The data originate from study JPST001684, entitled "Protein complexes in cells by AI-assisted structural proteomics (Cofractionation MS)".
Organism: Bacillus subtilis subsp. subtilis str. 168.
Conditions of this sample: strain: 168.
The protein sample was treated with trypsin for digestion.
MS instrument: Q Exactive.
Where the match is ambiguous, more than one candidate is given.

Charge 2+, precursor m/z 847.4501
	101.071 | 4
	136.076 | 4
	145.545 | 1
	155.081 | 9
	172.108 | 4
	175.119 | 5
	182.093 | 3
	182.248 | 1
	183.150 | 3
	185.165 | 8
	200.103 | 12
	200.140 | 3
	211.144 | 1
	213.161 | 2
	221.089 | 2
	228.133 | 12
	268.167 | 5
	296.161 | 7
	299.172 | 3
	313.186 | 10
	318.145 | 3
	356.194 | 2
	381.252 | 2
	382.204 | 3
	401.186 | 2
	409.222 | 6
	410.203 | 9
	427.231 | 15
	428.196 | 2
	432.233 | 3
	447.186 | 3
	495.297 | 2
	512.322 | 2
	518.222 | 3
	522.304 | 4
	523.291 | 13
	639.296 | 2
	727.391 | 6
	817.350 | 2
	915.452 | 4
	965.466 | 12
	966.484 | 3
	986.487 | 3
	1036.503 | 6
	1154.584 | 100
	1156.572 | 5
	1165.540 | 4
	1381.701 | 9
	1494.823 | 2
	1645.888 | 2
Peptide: QAINIPAAGMPGGMPIR
Probability: 0.99
Close rivals: n/a
Theoretical neutral mass: 1692.8804 Da
Precursor error: +3.1 ppm
Matched intensity: 75%
From protein: Uncharacterized protein YdjI (ydjI, O34789)
Residues: 107-123
Species: Bacillus subtilis
Neutral mass: 1692.886 Da
Residues whose order the peaks leave open: Q1-A2, P6-A7, G9-M10, P11-I16
Ions assigned: 175.12 = y1 +R, 727.39 = y7, 915.45 = y9 +GM, 986.49 = y10 +A, 1154.58 = y12 +PA, 1381.70 = y14 +NI, 200.10 = b2 +QA, 313.19 = b3 +I, 427.23 = b4 +N, 182.09 = b2-H2O, 296.16 = b3-NH3, 409.22 = b4-H2O, 410.20 = b4-NH3, 522.30 = b5-H2O, 523.29 = b5-NH3, 101.07 = a1, 172.11 = a2, 155.08 = int(PG), 183.15 = int(IP-CO), 200.14 = int(IN-CO), 211.14 = int(IP), 228.13 = int(IN), 299.17 = int(AIN), 428.20 = int(PAAGM)